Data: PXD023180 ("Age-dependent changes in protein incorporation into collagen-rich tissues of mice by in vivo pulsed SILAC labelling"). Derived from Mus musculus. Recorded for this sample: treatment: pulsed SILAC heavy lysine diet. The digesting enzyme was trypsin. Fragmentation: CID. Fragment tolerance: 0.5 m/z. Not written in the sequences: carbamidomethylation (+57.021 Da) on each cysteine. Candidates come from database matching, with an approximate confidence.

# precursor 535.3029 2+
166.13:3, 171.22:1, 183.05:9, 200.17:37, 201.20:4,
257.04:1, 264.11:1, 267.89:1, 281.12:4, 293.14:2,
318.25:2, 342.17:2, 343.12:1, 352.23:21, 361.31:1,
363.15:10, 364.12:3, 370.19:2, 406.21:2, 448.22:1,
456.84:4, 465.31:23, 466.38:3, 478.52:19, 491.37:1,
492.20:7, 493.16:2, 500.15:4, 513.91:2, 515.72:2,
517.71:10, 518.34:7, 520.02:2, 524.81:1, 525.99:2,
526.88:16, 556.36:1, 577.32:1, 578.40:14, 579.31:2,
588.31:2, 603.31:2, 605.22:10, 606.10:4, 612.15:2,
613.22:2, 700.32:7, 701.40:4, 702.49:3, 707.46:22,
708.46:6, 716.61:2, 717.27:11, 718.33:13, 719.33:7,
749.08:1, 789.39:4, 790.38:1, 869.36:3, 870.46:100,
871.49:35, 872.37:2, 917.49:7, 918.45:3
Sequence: AQYELIAQK[+6.0201] (tentative); AQYEIIAQK[+6.0201] (tentative)
Mass alone cannot separate the I and L versions.
Neutral mass: 1068.591 Da
Peak labels for the leading candidate: 183.05 (b2-17), 200.17 (b2), 281.12 (y2), 352.23 (y3), 363.15 (b3), 364.12 (b3+i), 465.31 (y4), 466.38 (y4+i), 492.20 (b4), 493.16 (b4+i), 578.40 (y5), 579.31 (y5+i), 605.22 (b5), 606.10 (b5+i), 700.32 (b6-18), 707.46 (y6), 708.46 (y6+i), 718.33 (b6), 719.33 (b6+i), 789.39 (b7), 790.38 (b7+i), 870.46 (y7), 871.49 (y7+i), 917.49 (b8), 918.45 (b8+i)